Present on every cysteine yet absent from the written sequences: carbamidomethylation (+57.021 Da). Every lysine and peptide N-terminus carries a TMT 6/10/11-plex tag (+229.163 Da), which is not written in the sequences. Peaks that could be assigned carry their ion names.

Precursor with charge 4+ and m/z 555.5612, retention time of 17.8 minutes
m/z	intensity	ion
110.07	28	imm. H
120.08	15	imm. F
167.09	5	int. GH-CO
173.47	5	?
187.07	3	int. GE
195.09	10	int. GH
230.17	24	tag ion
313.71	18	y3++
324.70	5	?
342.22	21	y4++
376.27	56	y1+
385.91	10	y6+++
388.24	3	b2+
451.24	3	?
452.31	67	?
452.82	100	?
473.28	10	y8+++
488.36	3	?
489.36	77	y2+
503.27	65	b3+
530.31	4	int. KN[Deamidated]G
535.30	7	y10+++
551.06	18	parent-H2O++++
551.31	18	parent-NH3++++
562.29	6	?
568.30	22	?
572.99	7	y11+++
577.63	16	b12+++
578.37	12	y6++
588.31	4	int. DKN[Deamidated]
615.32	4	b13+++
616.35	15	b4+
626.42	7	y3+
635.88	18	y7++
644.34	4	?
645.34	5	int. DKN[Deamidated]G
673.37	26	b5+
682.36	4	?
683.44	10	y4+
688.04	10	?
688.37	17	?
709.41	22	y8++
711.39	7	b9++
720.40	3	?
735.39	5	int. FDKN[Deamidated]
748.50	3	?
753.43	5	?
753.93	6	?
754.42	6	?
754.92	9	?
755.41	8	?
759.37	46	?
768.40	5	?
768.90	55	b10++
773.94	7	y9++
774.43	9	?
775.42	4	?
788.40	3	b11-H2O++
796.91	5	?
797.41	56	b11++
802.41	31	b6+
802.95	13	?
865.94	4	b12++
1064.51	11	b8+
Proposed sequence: TGDIGEFDKN[Deamidated]GHLK (99%)
Molecular formula: C90[13C]12H162N21[15N]3O30
Calculated mass: 2218.2202 Da
Source protein: AMP-dependent synthetase/ligase domain-containing protein (CTHT_0030170, G0S3P9)
Position in protein: 536-549
Neutral mass: 2218.216 Da
Stretches of unproven order: T1-G2

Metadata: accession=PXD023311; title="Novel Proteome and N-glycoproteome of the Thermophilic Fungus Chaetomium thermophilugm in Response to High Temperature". Sampled organism(s): Thermochaetoides thermophila. enzyme=trypsin. Acquisition: HCD on Q Exactive Plus.